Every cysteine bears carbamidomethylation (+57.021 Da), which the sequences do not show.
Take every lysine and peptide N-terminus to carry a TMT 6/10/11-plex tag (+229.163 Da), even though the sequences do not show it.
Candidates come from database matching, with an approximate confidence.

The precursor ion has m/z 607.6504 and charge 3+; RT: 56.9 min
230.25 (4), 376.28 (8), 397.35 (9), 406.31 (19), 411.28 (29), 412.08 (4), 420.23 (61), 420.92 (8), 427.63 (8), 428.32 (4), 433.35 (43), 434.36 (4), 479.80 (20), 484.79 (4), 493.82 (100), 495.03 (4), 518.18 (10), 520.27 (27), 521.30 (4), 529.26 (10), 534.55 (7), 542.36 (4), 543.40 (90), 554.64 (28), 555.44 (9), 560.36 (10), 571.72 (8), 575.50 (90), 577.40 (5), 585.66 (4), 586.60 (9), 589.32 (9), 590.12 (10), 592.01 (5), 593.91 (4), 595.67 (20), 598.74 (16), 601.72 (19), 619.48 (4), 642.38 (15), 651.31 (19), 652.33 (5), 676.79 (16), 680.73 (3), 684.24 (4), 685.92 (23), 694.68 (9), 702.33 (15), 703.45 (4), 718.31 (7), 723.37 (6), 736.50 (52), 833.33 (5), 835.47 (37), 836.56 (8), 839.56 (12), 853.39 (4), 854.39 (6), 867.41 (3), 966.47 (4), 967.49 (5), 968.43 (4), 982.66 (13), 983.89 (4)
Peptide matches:
1. GACPSHFVESSGK	0.99
Formula: C73[13C]8H127N19[15N]2O24S
Error: +0.1 ppm
Matched intensity: 61%
Bonds covered: 8 of 12
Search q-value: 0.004
Measured neutral mass: 1819.929 Da
Peptide ends: one end was not made by the enzyme
Residues the ladder does not order: G1-C3, P4-S5, E9-S10
Ion assignments: y(1) +K (376.28), y(2) +G (433.35), y(3) +S (520.27), y(5) +ES (736.50), y(6) +V (835.47), y(7) +F (982.66), y(8)^2+ +H (560.36), b(3) +GAC (518.18), b(5) +PS (702.33), b(6) +H (839.56), b(6)^2+ (420.23), b(7)^2+ +F (493.82), b(8)^2+ +V (543.40), b(10)^2+ +ES (651.31), b(11)^2+ +S (694.68), y(4)-18 (589.32), b(6)-18^2+ (411.28), b(10)-18^2+ (642.38), b(11)-18^2+ (685.92), prec-18^3+ (601.72), y(2) isotope (434.36), y(3) isotope (521.30), b(5) isotope (703.45), y(6) isotope (836.56)

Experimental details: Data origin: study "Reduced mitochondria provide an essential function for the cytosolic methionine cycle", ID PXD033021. In terms of species, the sample is from Paratrimastix pyriformis. Experimental condition: material: cells; tmt channels: differential centrifugation subcellular fractions (LOPIT). Cleavage enzyme: trypsin. Fragment spectra were generated by CID and measured on Orbitrap Fusion. Fragment masses are of low resolution, good to about 0.5 m/z.